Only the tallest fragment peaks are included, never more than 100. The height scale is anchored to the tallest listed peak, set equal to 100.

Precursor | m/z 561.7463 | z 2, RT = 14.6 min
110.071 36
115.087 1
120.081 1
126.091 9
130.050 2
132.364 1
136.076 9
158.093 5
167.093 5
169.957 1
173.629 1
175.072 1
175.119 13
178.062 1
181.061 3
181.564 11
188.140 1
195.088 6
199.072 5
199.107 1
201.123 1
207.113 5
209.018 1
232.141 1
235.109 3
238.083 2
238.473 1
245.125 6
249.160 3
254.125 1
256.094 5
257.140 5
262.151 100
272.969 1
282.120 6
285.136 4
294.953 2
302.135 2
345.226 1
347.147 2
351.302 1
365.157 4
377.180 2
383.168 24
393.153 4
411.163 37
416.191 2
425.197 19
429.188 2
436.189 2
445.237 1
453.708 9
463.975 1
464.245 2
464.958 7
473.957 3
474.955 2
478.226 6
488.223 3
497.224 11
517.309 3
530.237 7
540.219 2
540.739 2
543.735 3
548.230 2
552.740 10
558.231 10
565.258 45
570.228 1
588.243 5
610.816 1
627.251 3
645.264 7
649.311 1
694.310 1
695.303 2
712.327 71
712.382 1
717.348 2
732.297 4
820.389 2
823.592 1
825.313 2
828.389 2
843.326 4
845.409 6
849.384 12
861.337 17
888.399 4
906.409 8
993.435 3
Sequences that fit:
1. (ac)-SSGHFSTDSR 90%
Monoisotopic mass: 1121.4738 Da
Error: +3.8 ppm
Matched intensity: 82%
Cleavages seen: 9 of 9
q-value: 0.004
Residues the ladder does not order: none
Fragment assignments:
262.151,y2
712.327,y6
565.258,y5
411.163,b4
110.071,imm. H
383.168,a4
425.197,y7(2+)
861.337,b8
175.119,y1
849.384,y7
497.224,y9(2+)
558.231,b5
552.740,precursor-H2O(2+)
453.708,y8(2+)
906.409,y8
645.264,b6
530.237,a5
245.125,y2-NH3
478.226,y4
282.120,int SGH
195.088,int GH
167.093,int GH-CO
199.072,b2-H2O
256.094,b3-H2O
207.113,int FS-CO
158.093,y1-NH3
257.140,int HF-CO
843.326,b8-H2O
888.399,y8-H2O
285.136,int HF
393.153,b4-H2O
235.109,int FS
993.435,y9
488.223,y9-H2O(2+)
627.251,b6-H2O
416.191,y7-H2O(2+)
377.180,y3
130.050,b1
429.188,int SGHF
540.219,b5-H2O
548.230,y5-NH3
695.303,y6-NH3
694.310,y6-H2O
120.081,imm. F

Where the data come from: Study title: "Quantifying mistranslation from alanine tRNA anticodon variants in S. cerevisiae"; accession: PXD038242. Derived from Saccharomyces cerevisiae. Sample conditions: material: cells; medium: medium lacking leucine and uracil. Proteolysis: trypsin. Mass spectrometer: Orbitrap Eclipse. Fragmentation method: HCD.